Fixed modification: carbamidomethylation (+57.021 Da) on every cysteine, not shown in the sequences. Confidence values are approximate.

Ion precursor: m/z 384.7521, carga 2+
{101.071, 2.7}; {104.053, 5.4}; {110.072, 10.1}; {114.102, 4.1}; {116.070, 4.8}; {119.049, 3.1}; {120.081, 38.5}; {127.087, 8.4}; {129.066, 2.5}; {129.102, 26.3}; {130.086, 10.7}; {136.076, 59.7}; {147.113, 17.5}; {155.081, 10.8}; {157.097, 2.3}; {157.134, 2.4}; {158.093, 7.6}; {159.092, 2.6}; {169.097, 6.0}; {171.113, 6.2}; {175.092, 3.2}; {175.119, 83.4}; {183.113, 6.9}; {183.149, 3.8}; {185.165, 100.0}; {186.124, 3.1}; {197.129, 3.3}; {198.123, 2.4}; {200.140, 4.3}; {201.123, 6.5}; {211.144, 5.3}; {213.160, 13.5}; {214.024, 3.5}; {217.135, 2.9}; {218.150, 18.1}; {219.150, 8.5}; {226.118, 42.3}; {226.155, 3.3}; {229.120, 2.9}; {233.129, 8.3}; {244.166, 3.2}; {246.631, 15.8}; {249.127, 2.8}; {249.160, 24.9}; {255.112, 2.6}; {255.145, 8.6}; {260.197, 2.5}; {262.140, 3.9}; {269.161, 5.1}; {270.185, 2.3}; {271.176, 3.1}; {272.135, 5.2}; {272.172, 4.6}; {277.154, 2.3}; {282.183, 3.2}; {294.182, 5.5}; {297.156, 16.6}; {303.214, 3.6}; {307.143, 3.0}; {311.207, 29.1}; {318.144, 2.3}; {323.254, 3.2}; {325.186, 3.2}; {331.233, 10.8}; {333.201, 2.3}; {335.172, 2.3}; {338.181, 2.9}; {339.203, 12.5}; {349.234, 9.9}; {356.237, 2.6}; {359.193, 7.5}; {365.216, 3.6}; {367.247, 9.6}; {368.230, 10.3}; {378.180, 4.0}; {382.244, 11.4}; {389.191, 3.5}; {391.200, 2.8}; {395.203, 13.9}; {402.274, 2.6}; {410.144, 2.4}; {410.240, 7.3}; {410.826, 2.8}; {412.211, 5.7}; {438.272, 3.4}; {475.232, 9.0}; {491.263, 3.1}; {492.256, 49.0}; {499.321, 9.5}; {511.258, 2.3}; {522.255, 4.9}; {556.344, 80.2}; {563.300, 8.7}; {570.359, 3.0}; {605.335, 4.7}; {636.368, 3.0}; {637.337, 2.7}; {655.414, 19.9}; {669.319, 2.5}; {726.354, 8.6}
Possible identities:
- LVGPALAK (prob. 0.99)
Modified residues: none
Chemical formula: C36H65N9O9
Mass error: -1.1 ppm
Matched intensity: 37%
Cleavages seen: 7 of 7
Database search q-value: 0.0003
Explained peaks: y1-H2O = 129.102, y1-NH3 = 130.086, y1 = 147.113, a2 = 185.165, y2-H2O = 200.140, y2-NH3 = 201.123, b2 = 213.160, y2 = 218.150, internal GPA = 226.118, b3 = 270.185, internal PAL = 282.183, internal VGPA = 325.186, y3 = 331.233, internal GPAL = 339.203, y4 = 402.274, b5 = 438.272, y5 = 499.321, y6 = 556.344, y7 = 655.414

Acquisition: The sample originates from Dreissena rostriformis bugensis. The sample: material: digestive gland. The digestion used trypsin. The experiment used Q Exactive HF-X as its mass spectrometer.